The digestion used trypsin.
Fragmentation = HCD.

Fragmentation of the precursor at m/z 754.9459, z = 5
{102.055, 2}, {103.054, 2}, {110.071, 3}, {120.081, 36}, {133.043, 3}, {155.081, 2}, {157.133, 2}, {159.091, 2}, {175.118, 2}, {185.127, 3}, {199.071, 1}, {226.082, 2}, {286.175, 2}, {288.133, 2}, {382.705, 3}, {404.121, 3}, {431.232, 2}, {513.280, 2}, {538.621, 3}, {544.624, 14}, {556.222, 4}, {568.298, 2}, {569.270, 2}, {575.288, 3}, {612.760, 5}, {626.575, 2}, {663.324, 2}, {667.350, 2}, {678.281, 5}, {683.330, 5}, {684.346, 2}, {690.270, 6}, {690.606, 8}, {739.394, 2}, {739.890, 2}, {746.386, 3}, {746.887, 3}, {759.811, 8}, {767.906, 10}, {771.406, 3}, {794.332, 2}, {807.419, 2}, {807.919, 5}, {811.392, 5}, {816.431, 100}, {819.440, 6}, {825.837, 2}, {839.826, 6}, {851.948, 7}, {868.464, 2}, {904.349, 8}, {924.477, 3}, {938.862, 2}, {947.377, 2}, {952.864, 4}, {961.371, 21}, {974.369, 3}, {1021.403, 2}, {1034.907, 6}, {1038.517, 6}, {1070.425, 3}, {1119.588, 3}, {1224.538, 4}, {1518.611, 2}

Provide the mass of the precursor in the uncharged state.
3769.693 Da, from (m/z − 1.00728) × 5.

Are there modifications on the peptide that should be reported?
Yes, record carbamidomethylation on C1 and carbamidomethylation on C13.

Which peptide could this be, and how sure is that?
{"C(cam)GSHQEFQHIMYC(cam)ENFAPGTTRPGPPPVSQGQR": "99%"}

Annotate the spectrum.
102.055 -> E immonium; 110.071 -> H immonium; 120.081 -> F immonium; 133.043 -> a1; 155.081 -> int. PG; 175.118 -> y1; 404.121 -> int. C(cam)EN; 544.624 -> y16+++; 556.222 -> b9++; 568.298 -> y17+++; 575.288 -> y5; 612.760 -> b10++; 678.281 -> b11++; 690.270 -> b16+++; 690.606 -> b16+++ isotope; 739.394 -> y14++; 739.890 -> y14++ isotope; 759.811 -> b12++; 767.906 -> y15++; 771.406 -> y7; 807.419 -> y16-H2O++; 807.919 -> y16-NH3++; 816.431 -> y16++; 839.826 -> b13++; 851.948 -> y17++; 868.464 -> y8; 904.349 -> b14++; 952.864 -> b15-NH3++; 961.371 -> b15++; 974.369 -> b8; 1034.907 -> b16++; 1038.517 -> y20-NH3++; 1070.425 -> b17++; 1119.588 -> y11; 1518.611 -> b12

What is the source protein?
Nuclear factor of activated T-cells, cytoplasmic 2 (NFATC2, Q13469), residues 822 to 854.

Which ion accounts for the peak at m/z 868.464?
m/z 868.464 is identified as y8, representing the last 8 residues (PPVSQGQR), charge 1+.